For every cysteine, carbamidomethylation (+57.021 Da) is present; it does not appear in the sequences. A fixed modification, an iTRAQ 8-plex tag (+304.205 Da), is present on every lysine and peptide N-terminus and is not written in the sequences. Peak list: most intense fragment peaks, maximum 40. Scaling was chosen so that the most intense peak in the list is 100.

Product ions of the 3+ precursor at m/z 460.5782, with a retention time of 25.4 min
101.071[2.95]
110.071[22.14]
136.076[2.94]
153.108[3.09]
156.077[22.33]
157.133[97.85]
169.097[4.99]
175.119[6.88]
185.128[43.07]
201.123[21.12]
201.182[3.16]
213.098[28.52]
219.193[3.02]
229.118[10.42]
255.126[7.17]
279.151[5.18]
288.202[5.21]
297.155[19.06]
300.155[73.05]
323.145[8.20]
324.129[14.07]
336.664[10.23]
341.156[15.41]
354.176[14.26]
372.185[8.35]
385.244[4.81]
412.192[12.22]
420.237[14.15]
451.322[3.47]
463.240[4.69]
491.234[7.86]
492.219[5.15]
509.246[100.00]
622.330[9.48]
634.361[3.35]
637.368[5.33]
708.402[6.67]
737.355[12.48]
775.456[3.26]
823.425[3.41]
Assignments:
175.119 y1
288.202 y2
637.368 y5
708.402 y6
823.425 y7
420.237 b1
279.151 b2++
336.664 b3++
372.185 b4++
110.071 immonium H
136.076 immonium Y
Proposed peptide: DHDASVYLR
Estimated probability: 0.90
Close rivals: none found
Formula: C53[13C]7H94N17[15N]O19
Calculated mass: 1378.7148 Da
Precursor error: -1.5 ppm
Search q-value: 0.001
Protein's organism: Penaeus vannamei
Measured neutral mass: 1378.713 Da

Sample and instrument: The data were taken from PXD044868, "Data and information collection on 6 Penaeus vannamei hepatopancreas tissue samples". Organism: Penaeus vannamei. Conditions of this sample: material: hepatopancreas; treatment: white spot syndrome virus infection; time: 12 h post infection. Digestion enzyme: trypsin. Source instrument: Q Exactive HF.